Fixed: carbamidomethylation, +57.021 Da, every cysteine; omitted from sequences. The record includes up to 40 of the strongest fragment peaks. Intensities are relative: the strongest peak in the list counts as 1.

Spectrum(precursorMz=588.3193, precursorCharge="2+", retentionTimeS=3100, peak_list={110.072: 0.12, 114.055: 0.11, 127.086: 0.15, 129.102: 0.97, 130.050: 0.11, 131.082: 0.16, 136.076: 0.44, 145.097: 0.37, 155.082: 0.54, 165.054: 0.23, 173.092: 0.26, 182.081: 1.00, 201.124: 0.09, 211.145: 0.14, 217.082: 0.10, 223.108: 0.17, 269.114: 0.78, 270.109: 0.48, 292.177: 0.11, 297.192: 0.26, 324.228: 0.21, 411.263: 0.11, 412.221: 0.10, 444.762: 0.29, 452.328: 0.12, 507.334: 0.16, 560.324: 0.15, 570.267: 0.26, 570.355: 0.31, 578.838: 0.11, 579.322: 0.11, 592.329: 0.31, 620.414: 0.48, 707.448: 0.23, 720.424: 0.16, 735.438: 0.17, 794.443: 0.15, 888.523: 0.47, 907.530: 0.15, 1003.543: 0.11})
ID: ATDPAKPLLSY, very strong
Elemental formula: C54H86N12O17
Monoisotopic mass: 1174.6234 Da
Share of listed intensity explained: 66%
Bond coverage: 7 of 10
Taxon: Homo sapiens
Precursor neutral mass: 1174.624 Da
What each peak is: 136.076 = Imm-Y, 145.097 = a2, 155.082 = b2-H2O, 173.092 = b2, 182.081 = y1, 201.124 = int LS, 211.145 = int PL, 217.082 = int TD, 269.114 = y2, 270.109 = b3-H2O, 297.192 = int PAK, 324.228 = int PLL, 411.263 = int PLLS, 412.221 = int DPAK, 444.762 = y8++, 579.322 = precursor-H2O++, 592.329 = y5, 620.414 = int PAKPLL, 720.424 = y6, 794.443 = b8, 888.523 = y8, 907.530 = b9, 1003.543 = y9

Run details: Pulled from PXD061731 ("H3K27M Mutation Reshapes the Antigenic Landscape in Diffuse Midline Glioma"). The sample material stems from Homo sapiens. Sample details: strain: BT245; material: cells; genotype: H3K27M mutant (parental); health: diffuse midline glioma, H3K27-altered; treatment: untreated; medium: tumour stem medium; extract: HLA class I immunoprecipitation (W6/32). Enzyme field: none; sample not digested. The peptide ions were fragmented by HCD; the mass spectrometer was Orbitrap Exploris 480.